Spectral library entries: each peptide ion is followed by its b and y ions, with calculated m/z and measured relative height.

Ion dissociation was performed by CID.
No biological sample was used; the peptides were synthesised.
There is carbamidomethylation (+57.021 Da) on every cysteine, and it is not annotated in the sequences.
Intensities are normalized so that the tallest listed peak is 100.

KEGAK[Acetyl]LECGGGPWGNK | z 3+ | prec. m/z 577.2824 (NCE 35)
258.145 = 4 "b2";
261.156 = 7 "y2";
278.658 = 9 "b5++";
301.158 = 13 "y5++";
315.166 = 2 "b3";
318.177 = 33 "y3";
329.669 = 9 "y6++";
335.200 = 6 "b6++";
358.180 = 12 "y7++";
386.203 = 17 "b4";
386.690 = 12 "y8++";
399.721 = 25 "b7++";
466.706 = 67 "y9++";
479.737 = 56 "b8++";
504.257 = 8 "y4";
508.247 = 24 "b9++";
531.227 = 30 "y10++";
536.758 = 17 "b10++";
556.309 = 53 "b5";
565.269 = 100 "b11++";
587.769 = 11 "y11++";
601.309 = 25 "y5";
613.795 = 5 "b12++";
658.331 = 19 "y6";
669.393 = 34 "b6";
672.822 = 14 "y12++";
706.835 = 47 "b13++";
708.340 = 5 "y13++";
715.352 = 37 "y7";
735.346 = 16 "b14++";
736.851 = 7 "y14++";
772.374 = 82 "y8";
792.367 = 65 "b15++";
798.436 = 50 "b7";
801.372 = 9 "y15++";
932.404 = 53 "y9";
958.466 = 9 "b8";
1015.488 = 5 "b9";
1061.447 = 8 "y10";
1072.509 = 4 "b10";
1129.531 = 3 "b11";
1174.531 = 1 "y11"

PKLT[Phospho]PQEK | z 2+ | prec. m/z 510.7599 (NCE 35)
226.155 = 9 "b2";
276.155 = 2 "y2";
309.157 = 2 "b5++";
339.239 = 7 "b3";
404.214 = 2 "y3";
462.234 = 100 "y7++";
501.267 = 52 "y4";
520.253 = 3 "b4";
682.281 = 3 "y5";
745.364 = 1 "b6";
795.365 = 16 "y6";
874.407 = 4 "b7"

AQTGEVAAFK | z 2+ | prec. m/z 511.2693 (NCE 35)
200.103 = 24 "b2";
294.181 = 12 "y2";
301.151 = 10 "b3";
358.172 = 2 "b4";
365.218 = 9 "y3";
411.721 = 2 "y8++";
436.255 = 7 "y4";
475.751 = 8 "y9++";
487.215 = 3 "b5";
535.324 = 7 "y5";
586.283 = 3 "b6";
657.320 = 4 "b7";
664.366 = 6 "y6";
721.388 = 30 "y7";
728.357 = 9 "b8";
822.436 = 100 "y8";
875.426 = 6 "b9"

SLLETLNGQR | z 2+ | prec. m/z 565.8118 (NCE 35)
175.119 = 5 "y1";
201.123 = 18 "b2";
303.178 = 7 "y2";
314.207 = 20 "b3";
344.690 = 2 "y6++";
360.199 = 36 "y3";
443.250 = 30 "b4";
465.754 = 100 "y8++";
474.242 = 59 "y4";
522.296 = 7 "y9++";
544.298 = 27 "b5";
587.326 = 39 "y5";
657.382 = 30 "b6";
688.374 = 66 "y6";
771.425 = 16 "b7";
817.416 = 64 "y7";
828.446 = 7 "b8";
930.500 = 39 "y8";
956.505 = 9 "b9"

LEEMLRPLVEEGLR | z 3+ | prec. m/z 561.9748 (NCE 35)
243.134 = 11 "b2";
345.224 = 2 "y3";
372.177 = 3 "b3";
386.705 = 5 "b6++";
456.761 = 7 "y8++";
474.267 = 2 "y4";
491.773 = 2 "b8++";
503.217 = 2 "b4";
534.812 = 11 "y9++";
541.307 = 4 "b9++";
591.354 = 11 "y10++";
603.310 = 4 "y5";
616.301 = 1 "b5";
656.874 = 15 "y11++";
670.350 = 2 "b11++";
702.378 = 1 "y6";
721.395 = 100 "y12++";
772.402 = 3 "b6";
785.917 = 14 "y13++";
912.515 = 4 "y8"

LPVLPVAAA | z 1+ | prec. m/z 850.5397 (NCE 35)
310.213 = 27 "b3";
423.297 = 8 "b4";
428.250 = 56 "y5";
520.349 = 15 "b5";
541.334 = 62 "y6";
619.418 = 39 "b6";
640.403 = 7 "y7";
690.455 = 68 "b7";
737.456 = 22 "y8";
761.492 = 100 "b8"

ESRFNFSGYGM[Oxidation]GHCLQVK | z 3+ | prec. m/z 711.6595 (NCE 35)
246.181 = 11 "y2";
374.240 = 6 "y3";
392.710 = 11 "y6++";
421.221 = 11 "y7++";
487.324 = 17 "y4";
494.739 = 11 "y8++";
523.250 = 22 "y9++";
573.254 = 11 "b10++";
604.781 = 17 "y10++";
633.292 = 11 "y11++";
634.294 = 17 "b5";
646.772 = 11 "b11++";
647.354 = 100 "y5";
675.283 = 22 "b12++";
676.808 = 22 "y12++";
743.812 = 17 "b13++";
781.363 = 17 "b6";
784.413 = 22 "y6";
807.364 = 6 "y14++";
823.827 = 11 "b14++";
841.435 = 39 "y7";
868.395 = 17 "b7";
880.898 = 39 "y15++";
925.416 = 33 "b8";
944.399 = 50 "b16++";
988.470 = 11 "y8";
993.933 = 72 "b17++";
1002.464 = 6 "y17++";
1045.492 = 17 "y9";
1088.480 = 22 "b9";
1145.501 = 11 "b10"